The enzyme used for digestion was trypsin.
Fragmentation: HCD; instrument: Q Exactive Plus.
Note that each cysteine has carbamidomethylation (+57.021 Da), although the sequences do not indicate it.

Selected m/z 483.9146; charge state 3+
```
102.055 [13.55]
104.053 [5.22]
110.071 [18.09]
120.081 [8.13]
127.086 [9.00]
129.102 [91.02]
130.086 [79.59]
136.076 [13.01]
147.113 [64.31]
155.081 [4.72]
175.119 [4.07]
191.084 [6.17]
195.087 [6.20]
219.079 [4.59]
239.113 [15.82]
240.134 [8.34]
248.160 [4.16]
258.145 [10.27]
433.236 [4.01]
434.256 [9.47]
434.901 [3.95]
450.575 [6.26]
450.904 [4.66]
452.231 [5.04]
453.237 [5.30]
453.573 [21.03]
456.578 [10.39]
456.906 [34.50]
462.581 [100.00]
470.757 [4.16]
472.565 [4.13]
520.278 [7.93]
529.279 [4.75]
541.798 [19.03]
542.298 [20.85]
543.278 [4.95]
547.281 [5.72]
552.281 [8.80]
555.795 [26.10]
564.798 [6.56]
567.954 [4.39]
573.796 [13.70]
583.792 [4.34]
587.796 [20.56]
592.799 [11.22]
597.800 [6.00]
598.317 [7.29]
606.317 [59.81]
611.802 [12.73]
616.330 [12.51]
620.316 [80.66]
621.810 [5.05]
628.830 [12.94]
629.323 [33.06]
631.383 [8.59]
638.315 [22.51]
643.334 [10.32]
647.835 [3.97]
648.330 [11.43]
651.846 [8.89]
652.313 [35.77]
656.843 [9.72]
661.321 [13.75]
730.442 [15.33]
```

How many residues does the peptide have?
Residue count: 12.

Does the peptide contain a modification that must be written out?
Yes. On the peptide: oxidation on M1.

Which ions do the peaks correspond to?
102.06 (immonium E), 104.05 (immonium M), 129.10 (y1-H2O), 130.09 (y1-NH3), 147.11 (y1), 155.08 (b2-CH4SO), 191.08 (a2), 219.08 (b2), 258.15 (y2-H2O), 434.90 (y11+++), 452.23 (b7++), 462.58 (precursor-CH4SO+++), 541.80 (y9-H2O++), 542.30 (y9-NH3++), 543.28 (b9-H2O++), 547.28 (y5), 552.28 (b9++), 587.80 (b10++), 616.33 (y10++), 643.33 (y11-NH3++), 651.85 (y11++), 652.31 (b11++)

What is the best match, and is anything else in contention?
M(ox)AMQRLREAAEK
Reliability: 99%